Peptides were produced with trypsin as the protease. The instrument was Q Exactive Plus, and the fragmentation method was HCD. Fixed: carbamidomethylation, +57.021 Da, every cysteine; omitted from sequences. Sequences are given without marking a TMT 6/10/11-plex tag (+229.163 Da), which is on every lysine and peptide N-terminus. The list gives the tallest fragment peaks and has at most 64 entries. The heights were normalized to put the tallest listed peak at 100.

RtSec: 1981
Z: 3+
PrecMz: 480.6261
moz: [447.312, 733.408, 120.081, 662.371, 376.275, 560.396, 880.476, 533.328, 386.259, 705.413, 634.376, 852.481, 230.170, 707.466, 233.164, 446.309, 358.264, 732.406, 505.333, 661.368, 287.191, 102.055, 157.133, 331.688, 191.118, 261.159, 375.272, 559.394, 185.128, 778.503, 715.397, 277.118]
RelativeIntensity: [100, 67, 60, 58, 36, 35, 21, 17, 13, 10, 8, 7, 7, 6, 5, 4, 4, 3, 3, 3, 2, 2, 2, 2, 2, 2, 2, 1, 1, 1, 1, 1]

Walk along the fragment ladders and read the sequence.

The precursor, m/z 480.6261 with charge state 3+, has neutral mass 1438.856 Da.

y ladder (C-terminus first), start = water + proton (19.018):
y1 376.275: +357.257 = K(+229.16)
y2 447.312: +71.037 = A
y3 560.396: +113.084 = L/I
y4 707.466: +147.070 = F
y5 778.503: +71.037 = A
Last y ion to whole peptide (MH+): 661.36 = a gap, not read here

From a start of one proton (1.007), the b ions read from the N-terminal end:
b1 287.191: +286.184 = G with the terminal +229.16
b2 386.259: +99.068 = V
b3 533.328: +147.069 = F
b4 662.371: +129.043 = E
b5 733.408: +71.037 = A
b6 880.476: +147.068 = F
Subtracting water and the last b ion from MH+: 541.38 = a gap, not read here

It matches GVFEAFLAK, which is 1438.859 Da by calculation. The masses do not tell L from I, so that choice is not read from the ladders.

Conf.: 99%
Peak assignments: y2+ at 447.312, b5+ at 733.408, immonium F at 120.081, b4+ at 662.371, y1+ at 376.275, y3+ at 560.396, b6+ at 880.476, b3+ at 533.328, b2+ at 386.259, a5+ at 705.413, a4+ at 634.376, a6+ at 852.481, whole tag at 230.170, y4+ at 707.466, int. FL-CO at 233.164, a2+ at 358.264, a3+ at 505.333, b1+ at 287.191, immonium E at 102.055, int. LA-CO at 157.133, int. FL at 261.159, int. LA at 185.128, y5+ at 778.503, b5-H2O+ at 715.397, int. FE at 277.118